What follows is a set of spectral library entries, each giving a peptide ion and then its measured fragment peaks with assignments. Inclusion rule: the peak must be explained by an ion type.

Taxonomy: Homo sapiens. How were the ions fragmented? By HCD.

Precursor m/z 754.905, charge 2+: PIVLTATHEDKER
175.12	11	y1
183.15	68	a2
211.14	100	b2
310.21	84	b3
423.30	10	b4
432.26	32	y3
506.34	7	b5-18
543.76	10	y9(2+)
547.28	6	y4
600.31	26	y10(2+)
649.84	65	y11(2+)
676.33	19	y5
706.38	10	y12(2+)
745.90	24	prec-18(2+)
813.38	19	y6
914.44	36	y7
985.47	63	y8
1077.57	6	b10
1086.53	72	y9
1199.61	65	y10
1298.66	40	y11
P(correct): 0.90

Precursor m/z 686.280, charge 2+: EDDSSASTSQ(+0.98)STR
102.06	9	a1
157.06	3	int(SS-18)
175.07	3	int(SS)
175.12	7	y1
203.07	6	int(DS)
217.08	7	a2
227.07	17	b2-18
245.08	10	b2
276.17	3	y2
318.09	2	int(DDS)
342.09	30	b3-18
360.10	8	b3
363.20	15	y3
419.14	2	a4
429.13	22	b4-18
447.14	3	b4
492.24	9	y4
516.16	8	b5-18
534.17	3	b5
579.27	26	y5
587.19	10	b6-18
605.20	2	b6
677.77	3	prec-17(2+)
680.32	40	y6
749.34	3	y7-18
767.35	100	y7
820.38	2	y8-18
838.39	55	y8
907.41	4	y9-18
925.42	44	y9
1012.46	22	y10
1127.48	15	y11
P(correct): 0.99

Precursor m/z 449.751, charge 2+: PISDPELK
129.10	11	y1-18
130.09	7	y1-17
147.11	12	y1
183.15	88	a2
199.11	4	int(PE-28)
211.14	19	b2
227.10	22	int(PE)
242.19	5	y2-18
260.20	38	y2
298.18	4	b3
300.12	2	int(SDP)
316.15	2	int(ISD)
340.19	16	int(PEL)
342.13	2	int(DPE)
371.23	3	y3-18
389.24	3	y3
395.19	5	b4-18
413.20	25	b4
429.16	10	int(SDPE)
440.74	1	prec-18(2+)
468.28	3	y4-18
486.29	100	y4
510.26	1	b5
601.32	4	y5
611.31	1	a6
621.29	1	b6-18
639.30	7	b6
688.35	57	y6
783.43	1	y7-18
801.44	27	y7
P(correct): 0.99

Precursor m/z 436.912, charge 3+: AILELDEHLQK
110.07	11	imm H
129.10	18	y1-18
130.09	8	y1-17
147.11	17	y1
157.13	100	a2
185.13	28	b2
201.12	9	int(LD-28)
215.14	55	int(LE-28)
225.12	2	int(LE-18)
229.12	3	int(LD)
242.15	2	int(LQ)
243.13	37	int(LE)
249.10	2	int(EH-18)
251.15	3	int(HL)
257.16	3	y2-18
258.15	6	y2-17
267.11	2	int(EH)
275.17	7	y2
382.14	5	int(DEH)
388.26	7	y3
441.74	16	y7(2+)
497.25	21	y8-18(2+)
506.26	10	y8(2+)
507.30	2	y4-18
525.32	14	y4
554.29	2	y9-17(2+)
562.81	15	y9(2+)
636.35	3	y5-18
654.36	15	y5
655.37	3	b6
769.39	32	y6
882.47	48	y7
1011.52	11	y8
P(correct): 0.99

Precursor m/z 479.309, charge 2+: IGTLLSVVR
143.12	5	a2
158.09	1	y1-17
159.08	3	int(GT)
171.11	15	b2
171.15	2	int(VV-28)
175.12	13	y1
187.11	1	int(SV)
187.14	15	int(TL-28)
197.13	9	int(TL-18)
199.14	1	int(VV)
199.18	3	int(LL-28)
201.12	1	int(LS)
215.14	9	int(TL)
227.18	3	int(LL)
244.17	2	a3
254.15	22	b3-18
257.16	4	y2-17
272.16	22	b3
274.19	5	y2
343.73	1	y6(2+)
356.23	1	y3-17
357.25	5	a4
367.23	10	b4-18
373.26	8	y3
385.25	15	b4
413.76	22	y8-18(2+)
443.26	1	y4-17
460.29	74	y4
470.30	7	prec-18(2+)
555.36	2	y5-18
573.37	100	y5
686.45	37	y6
769.49	1	y7-18
787.50	25	y7
826.51	17	y8-18
844.52	68	y8
P(correct): 0.99